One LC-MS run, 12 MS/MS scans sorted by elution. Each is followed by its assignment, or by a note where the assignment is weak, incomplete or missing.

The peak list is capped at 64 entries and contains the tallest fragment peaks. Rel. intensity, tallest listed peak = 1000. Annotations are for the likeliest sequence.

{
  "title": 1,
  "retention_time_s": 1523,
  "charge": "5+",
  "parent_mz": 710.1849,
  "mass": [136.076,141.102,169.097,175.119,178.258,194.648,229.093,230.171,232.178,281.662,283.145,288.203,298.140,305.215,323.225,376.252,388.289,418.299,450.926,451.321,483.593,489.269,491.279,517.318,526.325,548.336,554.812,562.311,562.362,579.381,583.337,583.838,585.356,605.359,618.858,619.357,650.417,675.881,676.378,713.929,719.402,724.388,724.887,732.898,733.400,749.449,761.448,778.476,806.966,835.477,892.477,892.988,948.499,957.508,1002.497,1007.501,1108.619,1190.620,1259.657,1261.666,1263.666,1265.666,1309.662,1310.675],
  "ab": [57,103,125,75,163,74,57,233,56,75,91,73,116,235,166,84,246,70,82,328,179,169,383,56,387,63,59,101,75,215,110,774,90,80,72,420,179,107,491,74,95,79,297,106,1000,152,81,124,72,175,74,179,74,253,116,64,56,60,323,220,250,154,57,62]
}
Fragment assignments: 141.102 [int PA-CO] | 169.097 [int PA] | 229.093 [int NN] | 298.140 [int PAE] | 305.215 [tag ion] | 376.252 [b1] | 451.321 [y1] | 489.269 [y6-NH3 2+] | 491.279 [b2] | 517.318 [b5-H2O 2+] | 526.325 [b5 2+] | 548.336 [int K[+304.2071]D] | 579.381 [y2] | 583.838 [b6 2+] | 605.359 [int GK[+304.2071]D] | 619.357 [b7 2+] | 650.417 [y3] | 676.378 [b8 2+] | 713.929 [y7 2+] | 724.388 [b9-H2O 2+] | 724.887 [b9-NH3 2+] | 733.400 [b9 2+] | 749.449 [y8 2+] | 761.448 [y4-NH3] | 778.476 [y4] | 806.966 [y9 2+] | 835.477 [y10 2+] | 892.988 [y11 2+] | 948.499 [y12-H2O 2+] | 957.508 [y12 2+]
Best match: [+304.2071]-ADAGK[+304.2071]DANNPAEN[+0.9840]GDAK[+304.2071]TDQAQK[+304.2071] - good

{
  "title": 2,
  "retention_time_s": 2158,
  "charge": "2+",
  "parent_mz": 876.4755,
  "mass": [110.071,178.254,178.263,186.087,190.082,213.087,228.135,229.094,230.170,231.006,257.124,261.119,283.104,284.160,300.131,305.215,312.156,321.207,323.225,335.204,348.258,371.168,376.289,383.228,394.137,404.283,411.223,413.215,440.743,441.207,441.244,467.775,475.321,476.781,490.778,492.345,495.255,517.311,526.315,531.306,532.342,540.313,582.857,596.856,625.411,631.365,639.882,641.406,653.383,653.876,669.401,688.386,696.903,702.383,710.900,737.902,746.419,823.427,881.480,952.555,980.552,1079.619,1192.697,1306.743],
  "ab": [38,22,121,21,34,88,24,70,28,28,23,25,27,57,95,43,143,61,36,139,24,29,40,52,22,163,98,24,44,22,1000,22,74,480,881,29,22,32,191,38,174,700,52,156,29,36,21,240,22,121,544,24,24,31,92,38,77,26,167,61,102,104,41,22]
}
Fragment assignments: 110.071 [H immonium] | 186.087 [int NA] | 190.082 [y2] | 213.087 [int PD] | 228.135 [int IN] | 229.094 [int NN] | 257.124 [int NAA] | 261.119 [y3] | 300.131 [int NNA] | 305.215 [tag ion] | 312.156 [int PDV] | 371.168 [int NNAA] | 376.289 [a1] | 404.283 [b1] | 411.223 [int PDVV] | 413.215 [int INNA] | 441.244 [int VINN] | 475.321 [b2] | 490.778 [b7 2+] | 531.306 [b8-H2O 2+] | 532.342 [b3] | 540.313 [b8 2+] | 596.856 [b9 2+] | 641.406 [a4] | 653.876 [b10 2+] | 669.401 [b4] | 702.383 [b11-NH3 2+] | 710.900 [b11 2+] | 737.902 [b12-NH3 2+] | 746.419 [b12 2+] | 881.480 [b6] | 952.555 [a7] | 980.552 [b7] | 1079.619 [b8] | 1192.697 [b9] | 1306.743 [b10]
Best match: [+304.2071]-VAGHPDVVINNAAGN - firm

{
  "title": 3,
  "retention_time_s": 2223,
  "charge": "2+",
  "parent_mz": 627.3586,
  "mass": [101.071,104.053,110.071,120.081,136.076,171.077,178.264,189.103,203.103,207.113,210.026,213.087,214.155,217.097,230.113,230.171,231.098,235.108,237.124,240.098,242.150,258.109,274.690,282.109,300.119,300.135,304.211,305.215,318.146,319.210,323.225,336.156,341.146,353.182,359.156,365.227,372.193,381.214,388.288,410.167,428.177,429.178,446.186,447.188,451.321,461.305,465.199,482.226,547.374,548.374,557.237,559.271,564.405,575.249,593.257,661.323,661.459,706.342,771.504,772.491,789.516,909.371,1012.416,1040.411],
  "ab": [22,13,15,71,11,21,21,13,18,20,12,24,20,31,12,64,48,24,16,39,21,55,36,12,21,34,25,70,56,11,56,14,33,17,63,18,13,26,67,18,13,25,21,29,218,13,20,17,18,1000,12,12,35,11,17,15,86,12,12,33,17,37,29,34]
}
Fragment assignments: 101.071 [Q immonium] | 120.081 [F immonium] | 203.103 [int TE-CO] | 207.113 [a2] | 213.087 [int TE-H2O] | 214.155 [int QL-CO] | 217.097 [b2-H2O] | 230.113 [int EQ-CO] | 231.098 [int TE] | 235.108 [b2] | 240.098 [int EQ-H2O] | 242.150 [int QL] | 258.109 [int EQ] | 305.215 [tag ion] | 318.146 [b3-H2O] | 336.156 [b3] | 341.146 [int TEQ-H2O] | 359.156 [int TEQ] | 446.186 [int STEQ] | 447.188 [b4-H2O] | 451.321 [y1] | 465.199 [b4] | 548.374 [y2] | 575.249 [b5-H2O] | 593.257 [b5] | 661.459 [y3] | 706.342 [b6] | 771.504 [y4-H2O] | 772.491 [y4-NH3] | 789.516 [y4]
Best match: FSTEQLPK[+304.2071] - firm

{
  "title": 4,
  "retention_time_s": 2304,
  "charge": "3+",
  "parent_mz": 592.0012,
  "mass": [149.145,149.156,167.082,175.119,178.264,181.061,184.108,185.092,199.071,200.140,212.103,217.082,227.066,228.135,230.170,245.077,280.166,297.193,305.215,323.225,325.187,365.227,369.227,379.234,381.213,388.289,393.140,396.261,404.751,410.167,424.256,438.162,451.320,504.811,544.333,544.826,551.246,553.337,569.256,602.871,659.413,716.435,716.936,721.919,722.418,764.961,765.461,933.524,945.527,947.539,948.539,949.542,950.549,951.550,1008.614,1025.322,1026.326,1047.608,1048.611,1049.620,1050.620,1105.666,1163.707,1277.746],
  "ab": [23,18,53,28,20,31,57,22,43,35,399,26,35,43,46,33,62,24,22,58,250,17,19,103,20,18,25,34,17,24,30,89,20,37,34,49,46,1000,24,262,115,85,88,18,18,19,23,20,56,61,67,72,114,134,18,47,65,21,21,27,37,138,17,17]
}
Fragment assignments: none made
Best match: no confident match

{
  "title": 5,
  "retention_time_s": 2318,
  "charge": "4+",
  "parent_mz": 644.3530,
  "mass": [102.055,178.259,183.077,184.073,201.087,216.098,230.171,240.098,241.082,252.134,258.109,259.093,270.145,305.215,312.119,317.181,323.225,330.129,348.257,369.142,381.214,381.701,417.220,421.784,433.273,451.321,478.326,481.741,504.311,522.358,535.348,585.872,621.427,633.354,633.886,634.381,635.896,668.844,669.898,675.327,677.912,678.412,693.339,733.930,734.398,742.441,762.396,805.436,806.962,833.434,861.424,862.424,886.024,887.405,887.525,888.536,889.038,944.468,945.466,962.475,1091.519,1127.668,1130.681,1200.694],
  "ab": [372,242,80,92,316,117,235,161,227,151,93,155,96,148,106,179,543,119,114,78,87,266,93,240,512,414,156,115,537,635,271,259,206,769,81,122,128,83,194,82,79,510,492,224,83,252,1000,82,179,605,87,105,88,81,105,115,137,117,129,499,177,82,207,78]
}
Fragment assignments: 102.055 [E immonium] | 305.215 [tag ion] | 312.119 [int AEE-H2O] | 330.129 [int AEE] | 433.273 [b1] | 504.311 [b2] | 633.354 [b3] | 734.398 [a4] | 762.396 [b4] | 805.436 [a5] | 833.434 [b5] | 944.468 [b6-H2O] | 945.466 [b6-H2O isotope] | 962.475 [b6] | 1091.519 [b7]
Best match: [+304.2071]-QAEEAEEQSNVNLAK[+304.2071]FR isolated at M+3 - good

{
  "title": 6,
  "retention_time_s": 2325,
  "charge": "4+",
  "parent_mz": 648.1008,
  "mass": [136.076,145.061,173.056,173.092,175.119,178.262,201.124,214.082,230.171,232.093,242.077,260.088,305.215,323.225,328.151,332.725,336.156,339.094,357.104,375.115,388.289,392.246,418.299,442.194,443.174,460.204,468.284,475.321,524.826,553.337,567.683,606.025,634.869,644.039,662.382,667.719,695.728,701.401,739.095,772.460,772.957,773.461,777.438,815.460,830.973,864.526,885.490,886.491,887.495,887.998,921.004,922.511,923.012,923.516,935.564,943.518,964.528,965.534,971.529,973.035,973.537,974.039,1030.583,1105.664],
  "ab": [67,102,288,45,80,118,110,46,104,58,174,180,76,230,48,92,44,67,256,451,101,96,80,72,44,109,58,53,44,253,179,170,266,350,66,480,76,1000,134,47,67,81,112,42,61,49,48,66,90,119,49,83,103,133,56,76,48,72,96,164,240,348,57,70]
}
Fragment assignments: 136.076 [Y immonium] | 145.061 [a2] | 173.056 [b2] | 173.092 [int TA] | 175.119 [y1] | 232.093 [a3] | 242.077 [b3-H2O] | 260.088 [b3] | 305.215 [tag ion] | 332.725 [y3 2+] | 357.104 [b4-H2O] | 375.115 [b4] | 468.284 [y6 2+] | 524.826 [y7 2+] | 553.337 [y8 2+] | 567.683 [y10 3+] | 606.025 [y11 3+] | 634.869 [y9 2+] | 644.039 [y12 3+] | 662.382 [int NDK[+304.2071]] | 667.719 [y13 3+] | 701.401 [y14 3+] | 739.095 [y15 3+] | 777.438 [y16 3+] | 864.526 [y5] | 935.564 [y6] | 1105.664 [y8]
Best match: DGSDITANDK[+304.2071]YGLAAEGK[+304.2071]R - firm

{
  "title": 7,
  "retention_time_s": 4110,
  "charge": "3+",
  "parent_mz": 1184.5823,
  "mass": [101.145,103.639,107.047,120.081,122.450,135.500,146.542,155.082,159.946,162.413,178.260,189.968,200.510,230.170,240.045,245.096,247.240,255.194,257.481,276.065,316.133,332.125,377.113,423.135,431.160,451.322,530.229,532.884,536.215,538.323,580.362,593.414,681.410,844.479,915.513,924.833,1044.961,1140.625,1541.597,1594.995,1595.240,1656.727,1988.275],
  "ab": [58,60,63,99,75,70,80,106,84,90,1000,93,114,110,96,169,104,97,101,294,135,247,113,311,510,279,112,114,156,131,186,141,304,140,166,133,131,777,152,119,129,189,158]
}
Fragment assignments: 120.081 [F immonium] | 276.065 [b2] | 316.133 [int APM[+15.9949]] | 423.135 [b3] | 431.160 [int PM[+15.9949]AD] | 451.322 [y1] | 530.229 [int PM[+15.9949]ADV] | 536.215 [b4] | 580.362 [y2] | 681.410 [y3] | 844.479 [y4] | 915.513 [y5] | 1140.625 [y8] | 1656.727 [b15]
Best match: DC[+57.0215]FIVYQGHHGDVGAPM[+15.9949]ADVILPGAAYTEK[+304.2071] - fair / DC[+57.0215]FIVYQGHHGDVGAP[+15.9949]MADVILPGAAYTEK[+304.2071] - speculative

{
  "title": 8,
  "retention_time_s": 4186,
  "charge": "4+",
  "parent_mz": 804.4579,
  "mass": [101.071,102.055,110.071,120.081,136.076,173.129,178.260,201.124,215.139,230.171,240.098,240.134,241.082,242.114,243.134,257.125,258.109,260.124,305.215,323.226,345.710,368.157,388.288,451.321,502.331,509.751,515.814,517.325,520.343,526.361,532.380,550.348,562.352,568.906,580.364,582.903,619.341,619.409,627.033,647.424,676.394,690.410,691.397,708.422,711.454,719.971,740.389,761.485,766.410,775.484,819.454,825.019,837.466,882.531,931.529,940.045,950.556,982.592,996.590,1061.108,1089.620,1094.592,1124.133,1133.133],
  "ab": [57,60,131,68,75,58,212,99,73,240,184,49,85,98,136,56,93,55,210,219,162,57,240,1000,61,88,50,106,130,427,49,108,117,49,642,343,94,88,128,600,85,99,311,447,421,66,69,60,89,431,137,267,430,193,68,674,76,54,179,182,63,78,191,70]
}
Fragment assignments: 101.071 [Q immonium] | 102.055 [E immonium] | 173.129 [int SL-CO] | 201.124 [int SL] | 215.139 [int LE-CO] | 240.098 [int EQ-H2O] | 243.134 [int LE] | 257.125 [int QQ] | 258.109 [int EQ] | 305.215 [tag ion] | 345.710 [y3-H2O 2+] | 451.321 [y1] | 502.331 [b2-H2O] | 517.325 [b8 3+] | 520.343 [b2] | 526.361 [b4 2+] | 532.380 [int K[+304.2071]V] | 550.348 [b9 3+] | 562.352 [y2-H2O] | 580.364 [y2] | 582.903 [b5 2+] | 619.409 [b3] | 627.033 [b11 3+] | 647.424 [b6 2+] | 690.410 [y3-H2O] | 691.397 [y3-NH3] | 708.422 [y3] | 711.454 [b7 2+] | 775.484 [b8 2+] | 819.454 [y4-H2O] | 825.019 [b9 2+] | 837.466 [y4] | 882.531 [b10 2+] | 931.529 [b11-NH3 2+] | 940.045 [b11 2+] | 950.556 [y5] | 996.590 [b12 2+] | 1061.108 [b13 2+] | 1089.620 [b14 2+] | 1124.133 [b15-H2O 2+] | 1133.133 [b15 2+]
Best match: SK[+304.2071]VK[+304.2071]LEQQVDDLEGSLEQEK[+304.2071] - firm

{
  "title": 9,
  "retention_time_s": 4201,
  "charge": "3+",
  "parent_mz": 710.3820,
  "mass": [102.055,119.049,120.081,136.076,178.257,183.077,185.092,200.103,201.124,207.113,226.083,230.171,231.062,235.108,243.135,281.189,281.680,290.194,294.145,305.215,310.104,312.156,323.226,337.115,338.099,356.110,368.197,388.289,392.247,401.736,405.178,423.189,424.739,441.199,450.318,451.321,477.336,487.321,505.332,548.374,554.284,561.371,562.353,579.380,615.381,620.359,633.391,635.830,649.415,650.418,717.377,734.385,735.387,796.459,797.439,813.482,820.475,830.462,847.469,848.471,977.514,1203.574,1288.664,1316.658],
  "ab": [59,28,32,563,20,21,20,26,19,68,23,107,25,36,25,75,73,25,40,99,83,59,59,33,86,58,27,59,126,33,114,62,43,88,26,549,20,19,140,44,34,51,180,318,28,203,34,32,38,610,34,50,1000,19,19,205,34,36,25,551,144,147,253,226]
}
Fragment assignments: 102.055 [E immonium] | 136.076 [Y immonium] | 200.103 [int AQ] | 207.113 [int YA-CO] | 231.062 [int DD] | 235.108 [int YA] | 243.135 [int LE] | 281.680 [y2-NH3 2+] | 290.194 [y2 2+] | 305.215 [tag ion] | 338.099 [int ED[-18.0106]E-H2O] | 356.110 [int ED[-18.0106]E] | 392.247 [b1] | 451.321 [y1] | 477.336 [a2] | 487.321 [b2-H2O] | 505.332 [b2] | 561.371 [y2-H2O] | 562.353 [y2-NH3] | 579.380 [y2] | 620.359 [b3] | 633.391 [y3-NH3] | 650.418 [y3] | 717.377 [b4-H2O] | 735.387 [b4] | 796.459 [y4-NH3] | 813.482 [y4] | 820.475 [a5] | 830.462 [b5-H2O] | 848.471 [b5] | 977.514 [b6] | 1203.574 [b8] | 1288.664 [a9] | 1316.658 [b9]
Best match: [+304.2071]-SIDDLED[-18.0106]ELYAQK[+304.2071] - tentative / [+304.2071]-SIDDLEDE[-18.0106]LYAQK[+304.2071] - speculative

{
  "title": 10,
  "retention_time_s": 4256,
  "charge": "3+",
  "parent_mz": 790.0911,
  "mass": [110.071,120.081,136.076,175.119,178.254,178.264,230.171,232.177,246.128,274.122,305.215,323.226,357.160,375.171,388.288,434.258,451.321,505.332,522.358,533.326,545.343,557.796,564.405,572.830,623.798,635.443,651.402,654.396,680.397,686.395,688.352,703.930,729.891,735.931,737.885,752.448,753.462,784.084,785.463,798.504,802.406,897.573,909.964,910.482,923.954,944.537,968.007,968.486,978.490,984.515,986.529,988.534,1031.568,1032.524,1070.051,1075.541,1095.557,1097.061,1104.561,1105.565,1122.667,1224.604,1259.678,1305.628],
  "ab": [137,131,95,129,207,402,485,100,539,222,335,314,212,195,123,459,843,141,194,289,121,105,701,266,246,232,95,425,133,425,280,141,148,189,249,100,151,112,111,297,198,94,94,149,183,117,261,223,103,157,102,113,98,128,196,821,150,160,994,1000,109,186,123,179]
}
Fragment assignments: none made
Best match: no confident match

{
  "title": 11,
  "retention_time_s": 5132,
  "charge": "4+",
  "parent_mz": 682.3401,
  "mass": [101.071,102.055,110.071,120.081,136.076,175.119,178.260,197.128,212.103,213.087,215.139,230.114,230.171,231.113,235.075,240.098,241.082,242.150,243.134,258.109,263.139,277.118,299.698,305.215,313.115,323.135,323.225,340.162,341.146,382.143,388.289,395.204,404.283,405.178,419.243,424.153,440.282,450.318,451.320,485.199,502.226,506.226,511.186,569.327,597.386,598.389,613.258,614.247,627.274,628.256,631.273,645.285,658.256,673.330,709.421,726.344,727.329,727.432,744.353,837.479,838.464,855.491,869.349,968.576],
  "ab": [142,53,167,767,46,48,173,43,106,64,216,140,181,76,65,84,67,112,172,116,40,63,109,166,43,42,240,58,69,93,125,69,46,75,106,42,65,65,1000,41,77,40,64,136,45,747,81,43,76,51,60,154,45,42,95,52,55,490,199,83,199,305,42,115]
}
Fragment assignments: 101.071 [Q immonium] | 102.055 [E immonium] | 120.081 [F immonium] | 212.103 [int QT-H2O] | 215.139 [a2] | 230.114 [int QT] | 235.075 [int SM[+15.9949]] | 240.098 [int EQ-H2O] | 242.150 [int QI] | 243.134 [b2] | 258.109 [int EQ] | 277.118 [int FE] | 299.698 [y2 2+] | 305.215 [tag ion] | 382.143 [int FSM[+15.9949]] | 405.178 [int FEQ] | 419.243 [y4-H2O 2+] | 424.153 [int M[+15.9949]FE] | 451.320 [y1] | 506.226 [int FEQT] | 511.186 [int SM[+15.9949]FE] | 598.389 [y2] | 627.274 [b7-H2O] | 628.256 [b7-NH3] | 645.285 [b7] | 709.421 [y3-H2O] | 726.344 [b8-H2O] | 727.329 [b8-NH3] | 727.432 [y3] | 744.353 [b8] | 837.479 [y4-H2O] | 838.464 [y4-NH3] | 855.491 [y4] | 968.576 [y5]
Best match: IEGGSSNVFSM[+15.9949]FEQTQIQEFK[+304.2071] - good

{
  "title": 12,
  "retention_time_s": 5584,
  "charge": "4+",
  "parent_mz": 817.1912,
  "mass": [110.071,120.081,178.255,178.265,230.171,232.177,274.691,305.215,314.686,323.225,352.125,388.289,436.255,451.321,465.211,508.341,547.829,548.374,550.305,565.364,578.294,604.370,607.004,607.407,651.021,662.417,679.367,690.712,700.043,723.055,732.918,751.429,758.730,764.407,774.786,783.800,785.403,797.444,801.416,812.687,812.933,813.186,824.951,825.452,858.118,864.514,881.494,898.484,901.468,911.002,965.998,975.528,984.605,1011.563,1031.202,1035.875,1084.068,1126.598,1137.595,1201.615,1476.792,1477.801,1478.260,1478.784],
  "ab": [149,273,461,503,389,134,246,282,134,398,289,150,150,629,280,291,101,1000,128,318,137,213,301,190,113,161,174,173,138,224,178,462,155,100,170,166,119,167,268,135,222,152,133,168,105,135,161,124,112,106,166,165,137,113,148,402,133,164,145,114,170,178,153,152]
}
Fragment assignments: 305.215 [tag ion] | 451.321 [y1] | 508.341 [y2] | 547.829 [b4 2+] | 565.364 [y3] | 604.370 [b5 2+] | 679.367 [y10 2+] | 732.918 [b7 2+] | 751.429 [y5] | 797.444 [b8 2+] | 812.687 [precursor-H2O 4+] | 812.933 [precursor-NH3 4+] | 813.186 [precursor-NH3 4+ isotope] | 864.514 [y6] | 901.468 [y14 2+] | 1011.563 [b12 2+] | 1137.595 [b14 2+] | 1201.615 [b15 2+]
Best match: [+304.2071]-ENK[+304.2071]NLQEEISDLTEQLGEGGK[+304.2071] with a sodium ion in place of a proton (+21.982 Da); the site is not settled - good

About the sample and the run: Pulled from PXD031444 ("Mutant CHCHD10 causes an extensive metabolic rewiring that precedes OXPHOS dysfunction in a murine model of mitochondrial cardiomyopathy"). Species: Mus musculus. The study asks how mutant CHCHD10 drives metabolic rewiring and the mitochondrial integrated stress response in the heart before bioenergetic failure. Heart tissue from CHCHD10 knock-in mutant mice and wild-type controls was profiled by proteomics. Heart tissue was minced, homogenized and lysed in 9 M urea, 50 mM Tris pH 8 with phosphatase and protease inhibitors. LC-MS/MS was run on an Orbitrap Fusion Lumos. Sample details: material: heart. Protease used: trypsin. Instrument: Orbitrap Fusion Lumos, HCD.